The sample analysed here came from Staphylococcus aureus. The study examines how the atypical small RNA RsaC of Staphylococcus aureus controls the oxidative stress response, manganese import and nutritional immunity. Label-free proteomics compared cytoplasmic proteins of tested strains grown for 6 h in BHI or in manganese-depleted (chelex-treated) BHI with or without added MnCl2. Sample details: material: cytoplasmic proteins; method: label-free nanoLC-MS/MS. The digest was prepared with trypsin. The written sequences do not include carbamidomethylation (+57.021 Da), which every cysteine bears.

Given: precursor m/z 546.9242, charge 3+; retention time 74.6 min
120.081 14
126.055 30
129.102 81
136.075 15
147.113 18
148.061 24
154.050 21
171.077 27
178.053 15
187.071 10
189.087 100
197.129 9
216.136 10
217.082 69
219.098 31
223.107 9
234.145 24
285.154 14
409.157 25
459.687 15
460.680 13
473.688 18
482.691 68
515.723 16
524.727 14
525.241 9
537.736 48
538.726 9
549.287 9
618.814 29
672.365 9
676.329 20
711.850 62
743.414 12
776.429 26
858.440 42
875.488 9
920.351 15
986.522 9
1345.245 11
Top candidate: SEADSYKDATSHLSK (99%)
Elemental formula: C68H107N19O28
Theoretical neutral mass: 1637.7533 Da
Matched intensity: 51%
Bond coverage: 9 of 14
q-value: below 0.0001
Assigned peaks:
y1-H2O 129.10
imm. Y 136.08
y1 147.11
int. AD 187.07
a2 189.09
y2-H2O 216.14
b2 217.08
y2 234.15
y11++ 618.81
y6 672.37
y12++ 676.33
y13++ 711.85
y7 743.41
y8 858.44
y9 986.52